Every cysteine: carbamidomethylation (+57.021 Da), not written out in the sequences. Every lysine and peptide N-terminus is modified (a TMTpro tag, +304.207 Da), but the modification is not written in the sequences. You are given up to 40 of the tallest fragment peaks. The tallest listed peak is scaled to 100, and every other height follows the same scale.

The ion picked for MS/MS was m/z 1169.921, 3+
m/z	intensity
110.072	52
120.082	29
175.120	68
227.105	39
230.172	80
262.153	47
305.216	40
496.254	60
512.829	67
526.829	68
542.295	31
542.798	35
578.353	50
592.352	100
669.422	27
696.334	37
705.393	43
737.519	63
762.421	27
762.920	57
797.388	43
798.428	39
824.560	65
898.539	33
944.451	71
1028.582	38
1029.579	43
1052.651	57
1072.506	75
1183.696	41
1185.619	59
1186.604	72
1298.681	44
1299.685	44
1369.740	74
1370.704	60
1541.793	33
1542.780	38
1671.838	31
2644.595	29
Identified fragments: y1 = 175.120 | y2 = 262.153 | y4 = 496.254 | y6 = 696.334 | y7 = 797.388 | y8 = 944.451 | y9 = 1072.506 | y10 = 1185.619 | y11 = 1298.681 | y12 = 1369.740 | y14 = 1541.793 | b1 = 737.519 | b2 = 824.560 | b4 = 1052.651 | b4^2 = 526.829 | b5 = 1183.696 | b5^2 = 592.352 | b7^2 = 705.393 | b8^2 = 762.421 | internal PE = 227.105 | imm F = 120.082 | cleaved tag = 305.216 | y11 iso1 = 1299.685
Rank 1: KSPMMPENAENEGDALLQFTAEFSSR
Conf.: 99%
Modifications: only the fixed ones; Calculated monoisotopic mass: 3506.7307 Da; Backbone bonds with an ion: 17 of 25; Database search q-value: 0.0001; Protein match: FAS-associated factor 1 (Faf1, P54731); Residues: 318-343; Residues whose order the peaks leave open: P3-M4, P6-E7, A9-E12, G13-D14, A21-E22, F23-S24

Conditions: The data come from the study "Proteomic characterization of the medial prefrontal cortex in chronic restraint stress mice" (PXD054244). The analysed material came from Mus musculus. Sample details: material: medial prefrontal cortex. The proteins were cleaved with trypsin. The data come from Orbitrap Fusion Lumos.